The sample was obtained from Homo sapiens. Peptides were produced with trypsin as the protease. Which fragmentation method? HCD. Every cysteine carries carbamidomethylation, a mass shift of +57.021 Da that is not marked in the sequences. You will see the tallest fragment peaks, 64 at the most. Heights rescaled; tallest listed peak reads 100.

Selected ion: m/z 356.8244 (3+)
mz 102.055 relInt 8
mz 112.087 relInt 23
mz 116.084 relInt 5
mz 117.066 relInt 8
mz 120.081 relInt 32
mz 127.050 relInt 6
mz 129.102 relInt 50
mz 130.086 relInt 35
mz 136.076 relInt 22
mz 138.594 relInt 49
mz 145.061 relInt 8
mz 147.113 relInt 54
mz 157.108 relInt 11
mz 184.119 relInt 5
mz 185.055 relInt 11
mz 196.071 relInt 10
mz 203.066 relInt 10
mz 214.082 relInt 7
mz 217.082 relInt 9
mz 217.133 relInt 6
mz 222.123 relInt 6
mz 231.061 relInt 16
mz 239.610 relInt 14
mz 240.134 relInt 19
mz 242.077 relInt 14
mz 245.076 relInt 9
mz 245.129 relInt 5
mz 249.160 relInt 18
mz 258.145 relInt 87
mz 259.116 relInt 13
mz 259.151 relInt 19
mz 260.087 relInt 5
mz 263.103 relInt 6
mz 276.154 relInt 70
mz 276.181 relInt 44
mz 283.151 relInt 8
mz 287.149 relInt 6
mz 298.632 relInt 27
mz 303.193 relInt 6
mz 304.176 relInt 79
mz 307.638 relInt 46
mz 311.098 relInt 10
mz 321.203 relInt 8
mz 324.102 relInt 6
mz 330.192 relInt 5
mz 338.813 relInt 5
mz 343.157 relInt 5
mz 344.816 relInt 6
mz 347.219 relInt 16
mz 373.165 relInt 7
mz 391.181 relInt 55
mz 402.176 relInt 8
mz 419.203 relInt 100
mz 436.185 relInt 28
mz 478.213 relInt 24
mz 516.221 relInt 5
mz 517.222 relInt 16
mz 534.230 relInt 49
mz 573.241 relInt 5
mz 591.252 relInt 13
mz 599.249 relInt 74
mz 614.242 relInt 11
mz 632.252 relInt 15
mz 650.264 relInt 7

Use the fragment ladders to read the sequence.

The precursor ion (m/z 356.8244, charge 3+) has a neutral mass of 1067.451 Da.

Start at 19.018 (water plus a proton) and follow the y series from the C-terminus:
y1 147.113: +128.095 = K
y2 276.154: +129.041 = E
y3 391.181: +115.027 = D
y4 478.213: +87.032 = S
y6 650.264: +172.051 = tentatively D + G, order unknown
Mass difference, last y ion to MH+: 418.19 = an unresolved gap

b ions, from the N-terminus, starting at a proton (1.007):
b2 304.176: +303.169 = tentatively F + R, order unknown
b3 419.203: +115.027 = maybe D
b4 534.230: +115.027 = D
b5 591.252: +57.022 = G

So far the sequence reads [gap 303.169][gap 115.027]DGSDEK, with masses in place of the unread parts.

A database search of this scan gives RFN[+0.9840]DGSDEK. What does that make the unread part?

303.169: RF, 303.170 by calculation
115.027: N[+0.9840], 115.027 by calculation
Calculated mass 1067.452 Da; observed 1067.451 Da.

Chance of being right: 99%
Fragment ions: b3 = 419.203, y2-H2O = 258.145, b2 = 304.176, y2 = 276.154, y3 = 391.181, y1 = 147.113, y1-H2O = 129.102, b4 = 534.230, a2 = 276.181, y1-NH3 = 130.086, imm F = 120.081, y4 = 478.213, imm R-NH3 = 112.087, N[+0.9840]D internal = 231.061, y5-H2O = 517.222, y6-H2O = 632.252, y4^2 = 239.610, DGS-H2O internal = 242.077, b5 = 591.252, y5-H2O^2 = 259.116, SD-H2O internal = 185.055, SD internal = 203.066, DE-CO internal = 217.082, DE internal = 245.076, GS internal = 145.061, imm E = 102.055, b3-NH3 = 402.176, GS-CO internal = 117.066, y6 = 650.264, GS-H2O internal = 127.050, FN[+0.9840] internal = 263.103, b2-NH3 = 287.149, DGS internal = 260.087, b4-H2O = 516.221, b5-H2O = 573.241